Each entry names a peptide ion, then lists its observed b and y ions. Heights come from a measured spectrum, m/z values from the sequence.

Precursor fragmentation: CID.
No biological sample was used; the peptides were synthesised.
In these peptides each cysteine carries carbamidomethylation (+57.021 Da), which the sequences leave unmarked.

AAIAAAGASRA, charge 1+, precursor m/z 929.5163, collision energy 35
327.203	1	b4
398.240	4	b5
461.247	2	y5
469.277	3	b6
526.298	7	b7
532.284	2	y6
597.336	5	b8
603.321	3	y7
674.358	2	y8
684.367	2	b9
787.442	2	y9
840.469	26	b10
858.479	100	y10

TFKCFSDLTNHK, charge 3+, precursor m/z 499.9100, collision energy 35
147.113	3	y1
249.123	15	b2
250.135	4	y4²⁺
284.172	10	y2
306.677	19	y5²⁺
364.190	6	y6²⁺
377.218	5	b3
386.178	8	b6²⁺
398.215	13	y3
407.706	4	y7²⁺
443.692	18	b7²⁺
481.241	32	y8²⁺
537.249	8	b4
550.758	4	b9²⁺
561.256	19	y9²⁺
607.779	2	b10²⁺
612.346	11	y5
625.303	100	y10²⁺
676.309	8	b11²⁺
684.317	7	b5
698.838	11	y11²⁺
727.373	19	y6
771.349	3	b6
814.405	6	y7
886.376	32	b7
999.460	2	b8
1121.504	2	y9

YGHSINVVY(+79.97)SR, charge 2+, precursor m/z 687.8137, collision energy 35
262.151	3	y2
358.151	14	b3
386.193	1	b7²⁺
445.183	9	b4
505.181	22	y3
558.267	19	b5
577.771	100	y9²⁺
600.758	2	b10²⁺
604.249	28	y4
606.282	9	y10²⁺
672.310	12	b6
703.317	15	y5
771.378	15	b7
817.360	51	y6
870.447	16	b8
930.444	24	y7
1017.477	43	y8
1113.476	9	b9
1200.509	1	b10

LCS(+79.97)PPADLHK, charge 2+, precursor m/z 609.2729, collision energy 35
274.122	26	b2
284.172	4	y2
340.690	2	y6²⁺
389.216	27	y7²⁺
397.256	12	y3
441.120	29	b3
472.716	4	y8²⁺
512.283	8	y4
536.220	7	b9²⁺
538.173	3	b4
552.731	19	y9²⁺
583.320	7	y5
680.373	8	y6
706.263	2	b6
777.425	100	y7
821.290	8	b7
944.424	24	y8
1071.433	10	b9

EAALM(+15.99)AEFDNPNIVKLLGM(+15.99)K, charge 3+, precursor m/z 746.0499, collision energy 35
272.124	2	b3
402.754	2	y7²⁺
516.318	2	y9²⁺
532.244	3	b5
564.844	5	y10²⁺
603.281	2	b6
621.866	9	y11²⁺
679.379	32	y12²⁺
732.323	2	b7
752.913	8	y13²⁺
804.501	1	y7
817.435	36	y14²⁺
852.953	100	y15²⁺
879.392	1	b8
917.585	1	y8
926.471	52	y16²⁺
983.013	10	y17²⁺
1018.531	8	y18²⁺

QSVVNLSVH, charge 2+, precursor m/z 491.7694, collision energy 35
156.077	10	y1
216.098	5	b2
255.145	10	y2
315.166	10	b3
334.690	10	y6²⁺
342.177	60	y3
384.224	5	y7²⁺
414.235	10	b4
455.261	55	y4
569.304	100	y5
668.373	45	y6
767.441	20	y7

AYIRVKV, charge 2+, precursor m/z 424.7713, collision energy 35
235.108	42	b2
246.181	8	y2
307.721	15	y5²⁺
345.250	5	y3
348.192	3	b3
366.232	15	b6²⁺
389.253	30	y6²⁺
501.351	28	y4
504.293	14	b4
603.361	27	b5
614.435	100	y5
731.456	29	b6
777.498	4	y6

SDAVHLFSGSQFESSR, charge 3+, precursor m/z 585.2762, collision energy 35
175.119	2	y1
203.066	3	b2
262.151	5	y2
274.103	2	b3
313.151	14	y5²⁺
349.183	30	y3
373.172	3	b4
377.180	7	y6²⁺
385.695	3	b7²⁺
420.696	6	y7²⁺
429.211	3	b8²⁺
449.207	7	y8²⁺
457.722	4	b9²⁺
478.226	61	y4
492.723	23	y9²⁺
501.238	11	b10²⁺
510.231	9	b5
565.267	62	b11²⁺
566.257	13	y10²⁺
623.315	7	b6
625.294	100	y5
638.801	46	b12²⁺
691.328	6	y12²⁺
703.323	24	b13²⁺
740.863	3	y13²⁺
746.839	8	b14²⁺
753.353	14	y6
770.383	17	b7
776.381	19	y14²⁺
790.355	3	b15²⁺
840.385	3	y7
857.415	9	b8
897.406	4	y8
914.437	7	b9
984.438	4	y9
1001.469	7	b10
1129.527	8	b11
1131.506	2	y10

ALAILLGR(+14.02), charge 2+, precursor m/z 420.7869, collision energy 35
185.128	37	b2
189.135	9	y1
246.156	59	y2
256.166	30	b3
293.208	1	y5²⁺
328.726	7	y6²⁺
359.240	65	y3
369.250	56	b4
385.268	8	y7²⁺
472.324	100	y4
482.334	57	b5
585.408	32	y5
595.418	53	b6
652.439	5	b7
656.445	95	y6

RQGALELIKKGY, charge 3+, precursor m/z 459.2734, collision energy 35
182.081	3	y1
239.103	5	y2
263.658	3	b5²⁺
285.167	3	b2
304.692	14	y5²⁺
328.180	4	b6²⁺
342.188	8	b3
361.234	58	y6²⁺
367.198	16	y3
384.722	11	b7²⁺
413.226	28	b4
425.755	100	y7²⁺
441.264	20	b8²⁺
482.297	5	y8²⁺
495.293	35	y4
505.311	1	b9²⁺
517.816	7	y9²⁺
526.310	34	b5
546.327	2	y10²⁺
569.359	10	b10²⁺
597.870	18	b11²⁺
608.377	47	y5
610.356	8	y11²⁺
655.352	55	b6
721.461	19	y6
768.436	20	b7
850.503	6	y7
881.520	8	b8
1009.615	4	b9